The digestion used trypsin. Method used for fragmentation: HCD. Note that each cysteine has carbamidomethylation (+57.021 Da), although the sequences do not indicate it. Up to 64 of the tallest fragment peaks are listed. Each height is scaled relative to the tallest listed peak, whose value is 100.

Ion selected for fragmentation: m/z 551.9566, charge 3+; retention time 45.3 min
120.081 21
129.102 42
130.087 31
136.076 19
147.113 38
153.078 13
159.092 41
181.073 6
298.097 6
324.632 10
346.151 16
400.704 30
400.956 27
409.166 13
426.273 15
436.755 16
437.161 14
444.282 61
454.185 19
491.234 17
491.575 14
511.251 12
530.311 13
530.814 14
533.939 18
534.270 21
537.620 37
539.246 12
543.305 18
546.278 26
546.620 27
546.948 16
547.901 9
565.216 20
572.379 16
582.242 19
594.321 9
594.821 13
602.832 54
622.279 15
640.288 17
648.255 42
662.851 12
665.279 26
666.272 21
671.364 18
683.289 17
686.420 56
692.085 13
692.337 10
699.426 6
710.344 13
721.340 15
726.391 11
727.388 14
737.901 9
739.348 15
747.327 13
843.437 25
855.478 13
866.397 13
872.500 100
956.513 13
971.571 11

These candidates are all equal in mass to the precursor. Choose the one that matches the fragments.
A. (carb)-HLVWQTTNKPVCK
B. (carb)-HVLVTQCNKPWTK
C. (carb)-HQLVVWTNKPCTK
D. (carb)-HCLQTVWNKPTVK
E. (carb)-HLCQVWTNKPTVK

Answer: D
Ion matches (b and y): 2 for A, 2 for B, 2 for C, 11 for D and 7 for E.

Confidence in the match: 99%
Identified fragments:
| m/z | ion |
|---|---|
| 147.113 | y1 |
| 444.282 | y4 |
| 572.379 | y5 |
| 686.420 | y6 |
| 872.500 | y7 |
| 436.755 | y7 2+ |
| 971.571 | y8 |
| 181.073 | b1 |
| 454.185 | b3 |
| 582.242 | b4 |
| 683.289 | b5 |
| 129.102 | y1-H2O |
| 130.087 | y1-NH3 |
| 426.273 | y4-H2O |
| 855.478 | y7-NH3 |
| 565.216 | b4-NH3 |
| 665.279 | b5-H2O |
| 666.272 | b5-NH3 |
| 153.078 | a1 |
| 546.278 | precursor-NH3 3+ |
| 159.092 | imm(W) |